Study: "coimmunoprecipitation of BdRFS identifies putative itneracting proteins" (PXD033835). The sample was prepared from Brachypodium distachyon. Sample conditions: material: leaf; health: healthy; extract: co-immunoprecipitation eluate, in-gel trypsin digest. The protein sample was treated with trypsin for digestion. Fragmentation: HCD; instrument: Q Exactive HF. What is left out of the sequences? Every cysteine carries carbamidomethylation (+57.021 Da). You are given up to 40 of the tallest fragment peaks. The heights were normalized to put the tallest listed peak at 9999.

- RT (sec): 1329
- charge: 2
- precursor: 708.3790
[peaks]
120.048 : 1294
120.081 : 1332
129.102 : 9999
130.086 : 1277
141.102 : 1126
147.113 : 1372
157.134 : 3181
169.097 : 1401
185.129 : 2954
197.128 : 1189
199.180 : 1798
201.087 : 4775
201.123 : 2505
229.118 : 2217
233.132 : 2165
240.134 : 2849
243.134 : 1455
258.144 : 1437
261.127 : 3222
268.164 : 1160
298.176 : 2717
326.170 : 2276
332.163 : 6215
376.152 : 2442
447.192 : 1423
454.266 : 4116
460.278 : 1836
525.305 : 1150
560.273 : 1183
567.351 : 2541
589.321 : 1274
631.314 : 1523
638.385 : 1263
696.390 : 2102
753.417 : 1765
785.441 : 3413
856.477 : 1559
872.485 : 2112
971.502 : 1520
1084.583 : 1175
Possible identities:
1. ALM(ox)LDAPVEKIEA, high
Modified residues: oxidation on M3
Calculated mass: 1414.7378 Da
Error: +4.0 ppm
Matched intensity: 51%
Bond coverage: 8 of 12
Species: Brachypodium distachyon
Labelled peaks: 460.278 -> y4, 589.321 -> y5, 785.441 -> y7, 856.477 -> y8, 971.502 -> y9, 185.129 -> b2, 332.163 -> b3, 560.273 -> b5, 631.314 -> b6, 1084.583 -> b10, 201.087 -> y2-18, 268.164 -> b3-64, 157.134 -> a2, 326.170 -> int PVE, 376.152 -> int M(ox)LD, 447.192 -> int M(ox)LDA, 454.266 -> int PVEK, 567.351 -> int PVEKI, 696.390 -> int PVEKIE